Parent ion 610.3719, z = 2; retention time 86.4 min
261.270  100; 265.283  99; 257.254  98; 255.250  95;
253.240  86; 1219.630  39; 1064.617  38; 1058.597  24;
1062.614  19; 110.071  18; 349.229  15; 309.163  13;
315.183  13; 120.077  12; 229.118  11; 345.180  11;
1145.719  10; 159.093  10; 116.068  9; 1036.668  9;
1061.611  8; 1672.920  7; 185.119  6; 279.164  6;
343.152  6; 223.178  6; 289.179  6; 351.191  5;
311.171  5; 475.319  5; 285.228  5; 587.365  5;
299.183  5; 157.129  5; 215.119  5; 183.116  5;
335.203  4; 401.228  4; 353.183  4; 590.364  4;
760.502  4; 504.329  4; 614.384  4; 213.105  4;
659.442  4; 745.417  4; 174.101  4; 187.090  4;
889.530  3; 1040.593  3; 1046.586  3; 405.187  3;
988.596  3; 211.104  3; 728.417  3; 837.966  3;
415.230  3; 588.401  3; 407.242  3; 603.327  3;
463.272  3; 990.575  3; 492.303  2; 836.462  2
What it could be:
1. (+304.21)-GLLATEVGR | 90%
Modified residues: a TMTpro tag on the N-terminus; Explained intensity: 2%; Bond coverage: 5 of 8; Residues whose order the peaks leave open: G1-L2, T5-E6, G8-R9
Peaks accounted for:
b2	475.319
b3	588.401
b4	659.442
y7	745.417
b6	889.530
b7	988.596

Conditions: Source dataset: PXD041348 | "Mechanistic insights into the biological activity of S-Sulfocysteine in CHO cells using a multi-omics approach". This sample is of Cricetulus griseus origin. Digestion protease: trypsin. Data were collected on timsTOF Pro.